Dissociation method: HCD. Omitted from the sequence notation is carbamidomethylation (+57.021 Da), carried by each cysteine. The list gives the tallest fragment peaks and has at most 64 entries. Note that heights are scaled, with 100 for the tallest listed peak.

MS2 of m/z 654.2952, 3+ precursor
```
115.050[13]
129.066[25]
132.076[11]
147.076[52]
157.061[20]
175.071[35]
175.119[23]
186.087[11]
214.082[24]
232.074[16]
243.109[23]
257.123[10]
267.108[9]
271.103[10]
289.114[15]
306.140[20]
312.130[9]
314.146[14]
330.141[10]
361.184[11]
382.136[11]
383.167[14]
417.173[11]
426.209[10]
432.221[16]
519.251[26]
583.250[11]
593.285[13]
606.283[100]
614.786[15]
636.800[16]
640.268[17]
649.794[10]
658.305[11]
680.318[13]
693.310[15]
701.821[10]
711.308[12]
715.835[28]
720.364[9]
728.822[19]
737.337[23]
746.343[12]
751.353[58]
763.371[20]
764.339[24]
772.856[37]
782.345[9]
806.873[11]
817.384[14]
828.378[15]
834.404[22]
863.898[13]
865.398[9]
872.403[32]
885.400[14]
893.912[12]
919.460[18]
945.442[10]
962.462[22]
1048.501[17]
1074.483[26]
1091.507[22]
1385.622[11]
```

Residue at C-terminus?
Arginine, symbol R.

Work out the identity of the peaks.
175.119 [y1 +R]; 361.184 [y3 +GE]; 432.221 [y4 +A]; 519.251 [y5 +S]; 606.283 [y6 +S]; 763.371 [y7 +R[Deamidated]]; 834.404 [y8 +A]; 962.462 [y9 +Q]; 1091.507 [y10 +E]; 614.786 [y11++ +H]; 658.305 [y12++ +S]; 701.821 [y13++ +S]; 737.337 [y14++ +A]; 772.856 [y15++ +A]; 865.398 [y17++ +GQ]; 893.912 [y18++ +G]; 175.071 [b2 +SS]; 289.114 [b4 +GG]; 417.173 [b5 +Q]; 746.343 [y7-NH3]; 817.384 [y8-NH3]; 945.442 [y9-NH3]; 1074.483 [y10-NH3]; 649.794 [y12-NH3++]; 693.310 [y13-NH3++]; 728.822 [y14-NH3++]; 764.339 [y15-NH3++]; 828.378 [y16-NH3++]; 885.400 [y18-NH3++]; 157.061 [b2-H2O]; 214.082 [b3-H2O]; 271.103 [b4-H2O]; 147.076 [a2]; 115.050 [GG internal]; 129.066 [AG internal]; 186.087 [GQ internal]; 243.109 [GGQ internal]; 257.123 [GQA internal]; 267.108 [HE internal]; 312.130 [SSH internal]; 314.146 [GGQA internal]; 330.141 [SGGQ internal]; 383.167 [ASSH internal]

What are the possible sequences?
SSGGQAASSHEQAR[Deamidated]SSAGER (very strong)

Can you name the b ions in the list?
b2, b4 and b5.

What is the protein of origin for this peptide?
Filaggrin (FLG, P20930), residues 2310 to 2329.